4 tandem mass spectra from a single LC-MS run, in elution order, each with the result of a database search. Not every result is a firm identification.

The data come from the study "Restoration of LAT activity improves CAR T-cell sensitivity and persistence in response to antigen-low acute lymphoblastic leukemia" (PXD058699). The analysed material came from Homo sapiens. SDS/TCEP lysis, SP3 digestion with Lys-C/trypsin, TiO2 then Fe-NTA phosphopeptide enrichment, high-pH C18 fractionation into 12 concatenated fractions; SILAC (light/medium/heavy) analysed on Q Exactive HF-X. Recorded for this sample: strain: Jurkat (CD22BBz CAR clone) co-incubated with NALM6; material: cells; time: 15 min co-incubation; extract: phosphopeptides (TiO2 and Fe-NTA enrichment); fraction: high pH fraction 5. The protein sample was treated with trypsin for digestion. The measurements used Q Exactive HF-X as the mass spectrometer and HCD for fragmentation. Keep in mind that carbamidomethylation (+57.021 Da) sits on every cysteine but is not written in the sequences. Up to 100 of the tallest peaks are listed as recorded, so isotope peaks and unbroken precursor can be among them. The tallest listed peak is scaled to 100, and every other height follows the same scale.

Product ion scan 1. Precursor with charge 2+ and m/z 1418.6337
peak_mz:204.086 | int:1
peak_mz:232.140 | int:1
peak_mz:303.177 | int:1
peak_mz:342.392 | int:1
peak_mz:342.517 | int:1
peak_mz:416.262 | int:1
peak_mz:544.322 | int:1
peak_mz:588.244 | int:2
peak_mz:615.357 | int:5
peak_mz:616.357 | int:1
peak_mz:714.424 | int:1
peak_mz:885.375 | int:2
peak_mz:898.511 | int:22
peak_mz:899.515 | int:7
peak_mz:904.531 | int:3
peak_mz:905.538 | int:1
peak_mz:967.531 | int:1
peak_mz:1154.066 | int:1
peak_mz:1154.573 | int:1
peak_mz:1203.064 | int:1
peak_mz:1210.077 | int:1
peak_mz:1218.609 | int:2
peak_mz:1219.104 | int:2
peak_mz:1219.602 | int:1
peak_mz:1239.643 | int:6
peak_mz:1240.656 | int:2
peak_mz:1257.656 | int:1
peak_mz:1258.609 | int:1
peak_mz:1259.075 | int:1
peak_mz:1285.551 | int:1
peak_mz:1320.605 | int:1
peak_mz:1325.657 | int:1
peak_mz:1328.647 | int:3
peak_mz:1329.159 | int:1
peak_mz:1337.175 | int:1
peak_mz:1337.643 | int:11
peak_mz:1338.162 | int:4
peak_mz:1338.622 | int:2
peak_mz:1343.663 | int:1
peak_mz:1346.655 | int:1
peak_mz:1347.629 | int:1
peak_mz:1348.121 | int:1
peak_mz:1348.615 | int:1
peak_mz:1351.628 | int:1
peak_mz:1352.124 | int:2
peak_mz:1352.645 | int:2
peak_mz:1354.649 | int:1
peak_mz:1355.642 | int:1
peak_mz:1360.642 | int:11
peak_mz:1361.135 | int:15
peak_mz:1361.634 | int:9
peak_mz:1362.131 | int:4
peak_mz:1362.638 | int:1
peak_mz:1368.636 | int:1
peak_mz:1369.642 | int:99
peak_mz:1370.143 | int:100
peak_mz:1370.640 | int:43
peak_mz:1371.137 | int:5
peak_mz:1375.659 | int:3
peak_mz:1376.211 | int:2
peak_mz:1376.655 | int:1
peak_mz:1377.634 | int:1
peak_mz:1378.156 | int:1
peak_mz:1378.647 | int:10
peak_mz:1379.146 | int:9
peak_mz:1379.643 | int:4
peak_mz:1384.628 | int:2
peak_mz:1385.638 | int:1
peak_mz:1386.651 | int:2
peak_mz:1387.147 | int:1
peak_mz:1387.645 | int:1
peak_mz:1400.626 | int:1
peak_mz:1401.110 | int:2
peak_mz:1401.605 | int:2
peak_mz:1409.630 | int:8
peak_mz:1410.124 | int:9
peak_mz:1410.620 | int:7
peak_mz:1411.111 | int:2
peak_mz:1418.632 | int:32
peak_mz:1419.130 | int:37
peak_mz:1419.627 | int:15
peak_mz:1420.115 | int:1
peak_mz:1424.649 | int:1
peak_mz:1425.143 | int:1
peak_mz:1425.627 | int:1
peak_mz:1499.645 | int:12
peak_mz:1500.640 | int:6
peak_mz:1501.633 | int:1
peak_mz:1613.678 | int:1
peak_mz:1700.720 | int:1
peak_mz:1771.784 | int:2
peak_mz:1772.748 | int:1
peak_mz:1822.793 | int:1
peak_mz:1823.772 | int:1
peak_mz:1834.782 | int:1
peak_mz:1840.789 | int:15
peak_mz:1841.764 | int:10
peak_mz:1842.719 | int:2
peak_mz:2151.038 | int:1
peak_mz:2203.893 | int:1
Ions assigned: 232.140 y2 +GR, 303.177 y3 +A, 416.262 y4 +L, 544.322 y5 +Q, 615.357 y6 +A, 714.424 y7 +V, 898.511 y9 +PS, 1203.064 y23^2+, 588.244 b4, 885.375 b7 +PAE, 1285.551 b11, 1384.628 b12 +V, 1499.645 b13 +D, 1613.678 b14 +N, 1700.720 b15 +S, 967.531 y10-H3PO4, 1239.643 y13-H3PO4, 1320.605 y13-NH3, 2151.038 y22-H3PO4, 1154.066 y23-H3PO4^2+, 1218.609 y24-H3PO4^2+, 1259.075 y24-NH3^2+, 1840.789 b17-H3PO4, 2203.893 b20-H2O, 1369.642 prec-H3PO4^2+, 1409.630 prec-H2O^2+, 1418.632 prec^2+, 616.357 y6 M+1, 899.515 y9 M+1, 1154.573 y23-H3PO4^2+ M+1, 1219.104 y24-H3PO4^2+ M+1, 1219.602 y24-H3PO4^2+ M+2, 1240.656 y13-H3PO4 M+1, 1370.143 prec-H3PO4^2+ M+1, 1370.640 prec-H3PO4^2+ M+2, 1371.137 prec-H3PO4^2+ M+3, 1385.638 b12 M+1, 1410.124 prec-H2O^2+ M+1, 1410.620 prec-H2O^2+ M+2, 1411.111 prec-H2O^2+ M+3, 1419.130 prec^2+ M+1, 1419.627 prec^2+ M+2, 1500.640 b13 M+1, 1501.633 b13 M+2
Proposed sequence: (+42.01)-MEERPAETNANVDNSAS(+79.97)PSVAQLAGR, probability 90% or (+42.01)-MEERPAETNANVDNS(+79.97)ASPSVAQLAGR, probability 5%
Modifications: acetylation on the N-terminus and phosphorylation on S17 | Formula: C111H183N36O47PS | Mass error: +1.2 ppm | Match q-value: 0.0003 | Protein's organism: Homo sapiens | Precursor neutral mass: 2835.253 Da

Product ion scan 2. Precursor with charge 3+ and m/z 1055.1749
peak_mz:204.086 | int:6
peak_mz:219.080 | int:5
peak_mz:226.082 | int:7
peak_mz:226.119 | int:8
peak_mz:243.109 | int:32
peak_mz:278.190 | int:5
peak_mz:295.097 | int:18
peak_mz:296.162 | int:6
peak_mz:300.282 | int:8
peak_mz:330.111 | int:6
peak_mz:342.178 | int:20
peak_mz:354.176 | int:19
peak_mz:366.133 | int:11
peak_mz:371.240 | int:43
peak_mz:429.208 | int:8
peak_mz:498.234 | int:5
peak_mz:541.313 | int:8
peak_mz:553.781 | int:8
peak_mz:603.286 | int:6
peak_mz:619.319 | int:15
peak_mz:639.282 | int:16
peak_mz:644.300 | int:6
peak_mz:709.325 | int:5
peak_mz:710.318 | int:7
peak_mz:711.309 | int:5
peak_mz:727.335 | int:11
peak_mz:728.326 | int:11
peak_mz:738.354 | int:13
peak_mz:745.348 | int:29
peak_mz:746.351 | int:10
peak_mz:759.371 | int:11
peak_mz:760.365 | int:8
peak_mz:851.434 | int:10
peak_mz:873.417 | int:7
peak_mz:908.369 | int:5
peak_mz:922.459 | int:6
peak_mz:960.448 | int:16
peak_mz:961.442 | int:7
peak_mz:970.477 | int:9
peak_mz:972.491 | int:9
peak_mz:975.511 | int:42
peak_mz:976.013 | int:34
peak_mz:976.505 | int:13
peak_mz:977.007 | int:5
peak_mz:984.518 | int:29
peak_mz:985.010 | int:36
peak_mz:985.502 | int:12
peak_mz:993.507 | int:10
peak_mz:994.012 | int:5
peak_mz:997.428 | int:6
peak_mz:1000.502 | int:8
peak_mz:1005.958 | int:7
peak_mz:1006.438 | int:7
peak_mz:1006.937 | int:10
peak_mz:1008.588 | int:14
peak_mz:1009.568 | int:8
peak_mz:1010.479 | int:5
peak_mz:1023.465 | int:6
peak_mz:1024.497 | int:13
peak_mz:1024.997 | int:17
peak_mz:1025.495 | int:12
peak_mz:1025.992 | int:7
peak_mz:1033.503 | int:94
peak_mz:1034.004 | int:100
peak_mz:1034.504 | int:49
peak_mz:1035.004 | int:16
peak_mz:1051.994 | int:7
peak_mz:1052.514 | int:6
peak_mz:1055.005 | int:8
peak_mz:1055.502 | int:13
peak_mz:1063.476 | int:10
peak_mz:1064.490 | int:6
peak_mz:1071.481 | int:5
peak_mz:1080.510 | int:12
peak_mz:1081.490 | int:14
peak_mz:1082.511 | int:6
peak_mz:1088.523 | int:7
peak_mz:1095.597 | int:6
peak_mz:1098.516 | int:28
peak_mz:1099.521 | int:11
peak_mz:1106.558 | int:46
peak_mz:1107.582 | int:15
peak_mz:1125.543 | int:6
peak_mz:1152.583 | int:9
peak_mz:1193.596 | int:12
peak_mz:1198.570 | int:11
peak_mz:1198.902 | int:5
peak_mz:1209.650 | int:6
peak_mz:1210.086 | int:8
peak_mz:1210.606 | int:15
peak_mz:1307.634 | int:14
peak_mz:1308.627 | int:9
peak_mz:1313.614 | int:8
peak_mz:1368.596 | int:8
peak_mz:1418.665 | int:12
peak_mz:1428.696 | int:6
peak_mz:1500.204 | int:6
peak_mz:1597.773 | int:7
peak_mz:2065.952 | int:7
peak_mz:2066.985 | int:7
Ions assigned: 371.240 y3 +PVR, 639.282 y5 +ST(+79.97), 738.354 y6 +V, 851.434 y7 +L, 1106.558 y10 +PSA, 553.781 y10^2+, 1193.596 y11 +S, 1307.634 y12 +N, 1033.503 y19^2+, 1210.086 y22^2+ +PQQ, 243.109 b2 +NQ, 342.178 b3 +V, 429.208 b4 +S, 644.300 b6 +SQ, 745.348 b7 +T, 1098.516 b10 +PQQ, 541.313 y5-H3PO4, 1008.588 y10-H3PO4, 1209.650 y12-H3PO4, 1418.665 y13-NH3, 984.518 y19-H3PO4^2+, 1024.497 y19-H2O^2+, 1088.523 y20-H2O^2+, 226.082 b2-NH3, 498.234 b5-H2O, 727.335 b7-H2O, 728.326 b7-NH3, 1080.510 b10-H2O, 1081.490 b10-NH3, 226.119 internal PQ, 296.162 internal PPT, 354.176 internal PQQ, 746.351 b7 M+1, 1024.997 y19-H2O^2+ M+1, 1025.495 y19-H2O^2+ M+2, 1025.992 y19-H2O^2+ M+3, 1034.004 y19^2+ M+1, 1034.504 y19^2+ M+2, 1035.004 y19^2+ M+3, 1099.521 b10 M+1, 1308.627 y12 M+1
Proposed sequence: NQVSSQTPQQPPTSTFQNSPSALVST(+79.97)PVR, probability 90% or NQVSSQTPQQPPTSTFQNSPSALVS(+79.97)TPVR, probability 10%
Modifications: phosphorylation on T26 | Formula: C131H212N39O50P | Mass error: +1.4 ppm | Protein's organism: Homo sapiens | Precursor neutral mass: 3162.503 Da

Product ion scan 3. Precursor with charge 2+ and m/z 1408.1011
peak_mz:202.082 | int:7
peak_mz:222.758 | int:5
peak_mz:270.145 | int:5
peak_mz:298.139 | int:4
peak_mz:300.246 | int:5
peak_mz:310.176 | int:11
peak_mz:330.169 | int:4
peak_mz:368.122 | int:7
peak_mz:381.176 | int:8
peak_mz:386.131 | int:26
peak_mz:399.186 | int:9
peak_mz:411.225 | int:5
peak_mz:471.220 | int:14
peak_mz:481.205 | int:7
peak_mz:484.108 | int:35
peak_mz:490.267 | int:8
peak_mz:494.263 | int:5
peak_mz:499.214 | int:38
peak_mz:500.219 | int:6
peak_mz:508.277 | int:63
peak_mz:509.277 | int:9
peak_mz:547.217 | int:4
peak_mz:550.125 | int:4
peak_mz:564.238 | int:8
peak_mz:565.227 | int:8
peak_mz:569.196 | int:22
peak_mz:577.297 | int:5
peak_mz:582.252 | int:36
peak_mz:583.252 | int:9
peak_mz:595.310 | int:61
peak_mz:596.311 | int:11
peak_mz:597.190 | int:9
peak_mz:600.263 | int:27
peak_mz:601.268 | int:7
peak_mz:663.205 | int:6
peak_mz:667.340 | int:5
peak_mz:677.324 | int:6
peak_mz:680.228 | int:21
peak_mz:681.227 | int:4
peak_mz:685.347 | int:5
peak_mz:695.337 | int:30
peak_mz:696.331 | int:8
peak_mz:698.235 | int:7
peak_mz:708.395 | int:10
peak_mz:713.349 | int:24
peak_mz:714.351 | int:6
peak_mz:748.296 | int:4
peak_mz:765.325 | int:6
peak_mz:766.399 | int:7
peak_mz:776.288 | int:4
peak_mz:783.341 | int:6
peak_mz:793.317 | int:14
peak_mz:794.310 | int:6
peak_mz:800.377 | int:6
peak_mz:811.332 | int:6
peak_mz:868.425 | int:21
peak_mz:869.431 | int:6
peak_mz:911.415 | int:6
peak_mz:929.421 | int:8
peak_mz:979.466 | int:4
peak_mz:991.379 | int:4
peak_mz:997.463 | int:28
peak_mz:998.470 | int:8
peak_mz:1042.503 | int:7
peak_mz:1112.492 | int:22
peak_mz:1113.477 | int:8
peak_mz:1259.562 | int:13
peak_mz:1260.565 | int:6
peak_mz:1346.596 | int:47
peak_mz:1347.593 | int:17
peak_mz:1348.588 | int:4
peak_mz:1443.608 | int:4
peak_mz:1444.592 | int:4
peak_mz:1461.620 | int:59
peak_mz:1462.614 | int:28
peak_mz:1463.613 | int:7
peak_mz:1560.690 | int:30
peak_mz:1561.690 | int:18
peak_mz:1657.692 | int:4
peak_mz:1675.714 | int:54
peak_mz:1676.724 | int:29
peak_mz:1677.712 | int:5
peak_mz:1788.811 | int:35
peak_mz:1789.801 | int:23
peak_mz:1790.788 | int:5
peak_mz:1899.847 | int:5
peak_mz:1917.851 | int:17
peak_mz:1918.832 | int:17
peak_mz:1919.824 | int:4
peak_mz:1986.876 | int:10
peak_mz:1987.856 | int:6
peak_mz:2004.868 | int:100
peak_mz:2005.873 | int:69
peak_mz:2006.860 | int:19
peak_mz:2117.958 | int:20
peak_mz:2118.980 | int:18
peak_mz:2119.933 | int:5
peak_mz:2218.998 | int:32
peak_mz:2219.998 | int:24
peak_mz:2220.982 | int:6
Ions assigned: 310.176 y2 +YK, 411.225 y3 +T, 508.277 y4 +P, 595.310 y5 +S, 708.395 y6 +I, 868.425 y7 +C, 997.463 y8 +E, 1112.492 y9 +D, 1259.562 y10 +F, 1346.596 y11 +S, 1461.620 y12 +D, 1560.690 y13 +V, 1675.714 y14 +D, 1788.811 y15 +L, 1917.851 y16 +E, 2004.868 y17 +S, 2117.958 y18 +I, 2218.998 y19 +T, 202.082 b2 +SN, 484.108 b4 +S(+79.97)D, 597.190 b5 +I, 698.235 b6 +T, 811.332 b7 +I, 490.267 y4-H2O, 577.297 y5-H2O, 979.466 y8-H2O, 1443.608 y12-H2O, 1444.592 y12-NH3, 1657.692 y14-H2O, 1899.847 y16-H2O, 1986.876 y17-H2O, 386.131 b4-H3PO4, 499.214 b5-H3PO4, 600.263 b6-H3PO4, 680.228 b6-H2O, 713.349 b7-H3PO4, 793.317 b7-H2O, 800.377 b8-H3PO4, 929.421 b9-H3PO4, 1042.503 b10-H3PO4, 569.196 a5, 330.169 internal DIT, 500.219 b5-H3PO4 M+1, 509.277 y4 M+1, 596.311 y5 M+1, 601.268 b6-H3PO4 M+1, 681.227 b6-H2O M+1, 714.351 b7-H3PO4 M+1, 869.431 y7 M+1, 998.470 y8 M+1, 1260.565 y10 M+1, 1347.593 y11 M+1, 1348.588 y11 M+2, 1462.614 y12 M+1, 1463.613 y12 M+2, 1561.690 y13 M+1, 1676.724 y14 M+1, 1789.801 y15 M+1, 2005.873 y17 M+1, 2006.860 y17 M+2, 2219.998 y19 M+1
Proposed sequence: SNS(+79.97)DITISELDVDSFDECISPTYK, probability 95%
Modifications: phosphorylation on S3 | Formula: C116H180N27O50PS | Mass error: +1.6 ppm | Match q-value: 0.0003 | Protein's organism: Homo sapiens | Precursor neutral mass: 2814.188 Da

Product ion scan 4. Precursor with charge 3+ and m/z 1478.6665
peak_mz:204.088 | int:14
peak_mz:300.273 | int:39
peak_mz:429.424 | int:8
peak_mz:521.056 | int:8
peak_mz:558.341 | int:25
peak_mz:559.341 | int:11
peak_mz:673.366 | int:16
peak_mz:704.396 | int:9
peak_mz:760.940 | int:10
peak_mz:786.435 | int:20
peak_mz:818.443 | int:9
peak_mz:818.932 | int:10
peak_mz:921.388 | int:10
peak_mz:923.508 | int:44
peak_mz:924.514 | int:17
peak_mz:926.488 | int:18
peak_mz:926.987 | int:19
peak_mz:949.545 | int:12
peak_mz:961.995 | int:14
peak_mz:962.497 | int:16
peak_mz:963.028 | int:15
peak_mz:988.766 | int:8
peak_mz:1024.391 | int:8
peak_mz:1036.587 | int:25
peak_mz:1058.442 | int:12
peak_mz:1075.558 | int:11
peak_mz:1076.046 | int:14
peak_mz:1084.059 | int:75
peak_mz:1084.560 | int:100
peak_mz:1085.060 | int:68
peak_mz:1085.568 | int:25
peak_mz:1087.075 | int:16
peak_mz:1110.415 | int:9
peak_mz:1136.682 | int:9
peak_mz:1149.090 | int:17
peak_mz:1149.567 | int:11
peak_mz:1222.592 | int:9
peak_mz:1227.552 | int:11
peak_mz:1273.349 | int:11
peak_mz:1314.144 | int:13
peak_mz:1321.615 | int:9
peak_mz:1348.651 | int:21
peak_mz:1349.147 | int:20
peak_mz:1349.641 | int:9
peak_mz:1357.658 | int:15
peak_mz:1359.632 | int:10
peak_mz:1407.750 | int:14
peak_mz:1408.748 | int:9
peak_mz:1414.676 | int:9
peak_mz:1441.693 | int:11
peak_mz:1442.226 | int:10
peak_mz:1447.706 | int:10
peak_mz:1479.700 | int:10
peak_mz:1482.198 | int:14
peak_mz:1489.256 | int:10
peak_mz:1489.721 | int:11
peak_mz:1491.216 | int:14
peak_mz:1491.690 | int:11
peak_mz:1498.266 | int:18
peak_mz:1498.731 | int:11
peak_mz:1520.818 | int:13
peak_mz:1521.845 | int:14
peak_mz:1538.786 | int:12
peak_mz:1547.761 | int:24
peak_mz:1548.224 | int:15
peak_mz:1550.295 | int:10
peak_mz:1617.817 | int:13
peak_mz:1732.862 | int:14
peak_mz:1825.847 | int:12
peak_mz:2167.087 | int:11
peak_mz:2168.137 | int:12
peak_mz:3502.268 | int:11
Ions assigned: 558.341 y5, 673.366 y6 +D, 786.435 y7 +L, 923.508 y8 +H, 1036.587 y9 +I, 1407.750 y13, 704.396 y13^2+, 760.940 y14^2+ +L, 818.443 y15^2+ +D, 926.488 y17^2+ +TD, 961.995 y18^2+ +A, 2167.087 y20 +PF, 1084.059 y20^2+, 1058.442 b10, 1075.558 y20-NH3^2+, 559.341 y5 M+1, 924.514 y8 M+1, 926.987 y17^2+ M+1, 962.497 y18^2+ M+1, 1084.560 y20^2+ M+1, 1085.060 y20^2+ M+2, 1085.568 y20^2+ M+3, 1408.748 y13 M+1
Proposed sequence: ISEQNDADNASVLS(+79.97)VSS(+79.97)NFEPFATDDLGNTVIHLDQALAR, probability 15% or ISEQNDADNASVLS(+79.97)VS(+79.97)SNFEPFATDDLGNTVIHLDQALAR, probability 15% or ISEQNDADNASVLSVS(+79.97)S(+79.97)NFEPFATDDLGNTVIHLDQALAR, probability 10% or ISEQNDADNAS(+79.97)VLS(+79.97)VSSNFEPFATDDLGNTVIHLDQALAR, probability 10% or something unlisted, probability 50%
Precursor neutral mass: 4432.978 Da